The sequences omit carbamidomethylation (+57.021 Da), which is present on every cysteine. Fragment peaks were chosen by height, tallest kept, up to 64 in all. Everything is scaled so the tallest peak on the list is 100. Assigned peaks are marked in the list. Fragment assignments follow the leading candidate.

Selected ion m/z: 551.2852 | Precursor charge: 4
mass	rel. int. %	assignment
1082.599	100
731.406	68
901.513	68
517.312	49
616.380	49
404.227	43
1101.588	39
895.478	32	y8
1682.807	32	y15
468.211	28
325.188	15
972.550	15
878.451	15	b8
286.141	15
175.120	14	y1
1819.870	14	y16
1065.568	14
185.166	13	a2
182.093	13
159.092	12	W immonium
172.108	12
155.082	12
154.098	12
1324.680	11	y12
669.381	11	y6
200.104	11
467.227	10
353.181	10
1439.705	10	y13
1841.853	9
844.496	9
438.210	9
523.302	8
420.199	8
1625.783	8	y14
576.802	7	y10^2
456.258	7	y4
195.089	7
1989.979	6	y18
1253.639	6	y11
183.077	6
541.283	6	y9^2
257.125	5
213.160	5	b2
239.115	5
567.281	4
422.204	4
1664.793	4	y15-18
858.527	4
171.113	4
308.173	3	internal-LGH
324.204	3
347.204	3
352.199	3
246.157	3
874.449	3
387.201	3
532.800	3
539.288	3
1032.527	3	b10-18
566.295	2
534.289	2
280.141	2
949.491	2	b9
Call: VLLGHGWDATAWPEGRPPSR
Est. probability: 99%
Not ruled out: -
Theoretical neutral mass: 2201.1130 Da; Explained intensity: 24%; Backbone bonds with an ion: 13 of 19; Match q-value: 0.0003; Precursor neutral mass: 2201.112 Da; Residues whose order the peaks leave open: V1-L2, L3-G4, P13-E14, G15-R16, P17-S19

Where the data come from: Derived from Streptomyces rimosus subsp. rimosus. Experimental condition: material: cells. The digesting enzyme was trypsin. Which instrument? Q Exactive HF. Peaks come from MaxQuant's processed lists, in which most multiply charged fragments are given as 1+.